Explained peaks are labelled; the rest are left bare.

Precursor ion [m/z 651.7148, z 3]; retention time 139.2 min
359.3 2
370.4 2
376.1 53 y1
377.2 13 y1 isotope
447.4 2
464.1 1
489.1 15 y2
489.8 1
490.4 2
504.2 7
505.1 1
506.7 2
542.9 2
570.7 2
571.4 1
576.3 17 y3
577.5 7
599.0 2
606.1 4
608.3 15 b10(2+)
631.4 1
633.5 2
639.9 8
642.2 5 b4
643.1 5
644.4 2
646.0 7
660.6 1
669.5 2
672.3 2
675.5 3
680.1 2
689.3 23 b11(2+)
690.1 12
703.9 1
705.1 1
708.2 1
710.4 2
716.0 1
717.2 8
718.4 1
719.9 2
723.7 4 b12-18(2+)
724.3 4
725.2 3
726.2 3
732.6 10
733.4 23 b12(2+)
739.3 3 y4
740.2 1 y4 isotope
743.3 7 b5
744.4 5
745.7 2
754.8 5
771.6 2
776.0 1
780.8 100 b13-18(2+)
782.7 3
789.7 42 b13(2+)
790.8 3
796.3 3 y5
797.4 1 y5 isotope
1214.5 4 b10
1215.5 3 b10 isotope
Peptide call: (+229.16)-LLSVTPTSEGYSIK(+229.16)
Certainty: high, 99%
Modifications: a TMT 6/10/11-plex tag on the N-terminus and a TMT 6/10/11-plex tag on K14
Elemental formula: C83[13C]8H151N17[15N]2O27
Calculated monoisotopic mass: 1952.1236 Da
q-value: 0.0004

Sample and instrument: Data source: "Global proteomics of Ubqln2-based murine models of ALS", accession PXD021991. Organisms in this study: Homo sapiens and Mus musculus. Protease for the digest: trypsin. Fragmentation | CID. Low-resolution MS/MS; allow 0.5 m/z on fragment masses.